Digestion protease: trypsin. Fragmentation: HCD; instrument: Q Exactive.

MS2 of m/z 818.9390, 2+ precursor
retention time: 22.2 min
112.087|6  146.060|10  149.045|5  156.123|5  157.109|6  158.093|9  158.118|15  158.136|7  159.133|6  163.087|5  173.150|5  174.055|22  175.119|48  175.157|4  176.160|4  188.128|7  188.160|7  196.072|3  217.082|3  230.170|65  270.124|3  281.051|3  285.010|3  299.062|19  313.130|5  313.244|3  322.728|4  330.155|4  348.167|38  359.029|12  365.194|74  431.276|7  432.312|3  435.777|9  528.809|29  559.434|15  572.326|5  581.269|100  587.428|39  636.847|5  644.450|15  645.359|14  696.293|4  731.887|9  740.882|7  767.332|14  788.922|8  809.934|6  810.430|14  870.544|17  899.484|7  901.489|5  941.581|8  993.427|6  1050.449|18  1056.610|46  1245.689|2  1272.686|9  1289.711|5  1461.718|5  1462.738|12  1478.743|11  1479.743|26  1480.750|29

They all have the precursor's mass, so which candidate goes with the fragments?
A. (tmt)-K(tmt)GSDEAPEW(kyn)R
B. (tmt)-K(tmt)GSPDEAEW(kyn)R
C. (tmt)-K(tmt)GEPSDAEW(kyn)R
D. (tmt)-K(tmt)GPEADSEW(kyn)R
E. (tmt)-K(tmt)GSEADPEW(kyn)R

(tmt)-K(tmt)GPEADSEW(kyn)R, choice D.

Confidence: strong
Marked peaks: y4 at 581.269; y2 at 365.194; tag ion at 230.170; y1 at 175.119; b6 at 1056.610; b1 at 587.428; y2-17 at 348.167; b6^2 at 528.809; y9 at 1050.449; b4 at 870.544; a1 at 559.434; b2 at 644.450; prec-17^2 at 810.430; y6 at 767.332; b8 at 1272.686; y1-17 at 158.093; b9^2 at 731.887; b5 at 941.581; prec-18^2 at 809.934; imm(R-17) at 112.087; y1-18 at 157.109; y8 at 993.427; b8^2 at 636.847; b7^2 at 572.326; y5 at 696.293; internal SE at 217.082